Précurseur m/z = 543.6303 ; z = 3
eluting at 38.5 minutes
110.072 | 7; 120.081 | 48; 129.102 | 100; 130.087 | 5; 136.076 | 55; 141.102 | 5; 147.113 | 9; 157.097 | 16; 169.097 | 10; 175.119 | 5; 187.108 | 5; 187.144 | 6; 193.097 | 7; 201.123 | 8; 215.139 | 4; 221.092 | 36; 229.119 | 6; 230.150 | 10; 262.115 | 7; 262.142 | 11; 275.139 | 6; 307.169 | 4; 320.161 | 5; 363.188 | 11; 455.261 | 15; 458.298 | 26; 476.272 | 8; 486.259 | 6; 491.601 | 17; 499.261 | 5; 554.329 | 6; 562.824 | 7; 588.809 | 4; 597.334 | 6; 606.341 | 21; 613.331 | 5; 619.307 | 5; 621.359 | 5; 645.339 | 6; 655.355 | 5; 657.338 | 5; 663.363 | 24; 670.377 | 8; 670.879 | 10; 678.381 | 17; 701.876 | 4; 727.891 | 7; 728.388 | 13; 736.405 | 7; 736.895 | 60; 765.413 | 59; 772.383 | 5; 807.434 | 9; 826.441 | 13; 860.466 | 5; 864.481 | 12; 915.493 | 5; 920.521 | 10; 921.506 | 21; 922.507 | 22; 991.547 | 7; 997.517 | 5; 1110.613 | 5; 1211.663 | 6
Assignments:
ion	m/z
imm. H	110.072
imm. F	120.081
a2	129.102
b2	157.097
internal LT-CO	187.144
internal LT	215.139
internal TK	230.150
y2	262.142
y5^2	307.169
y3	363.188
y4	476.272
y14^3	491.601
y11^2	562.824
y12-H2O^2	597.334
y12^2	606.341
y5	613.331
b7-H2O	657.338
y13^2	663.363
y14-H2O^2	727.891
y14-NH3^2	728.388
y14^2	736.895
y8	826.441
b9	860.466
Candidate peptides:
* GVFNSGLKGGVHLTKD (almost certain, 99%)
Formula: C72H117N21O22
Precursor error: +0.5 ppm
Bond coverage: 10 of 15
Organism: Homo sapiens
Neutral mass: 1627.869 Da

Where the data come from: The sample was taken from Homo sapiens. Precursors were fragmented using HCD.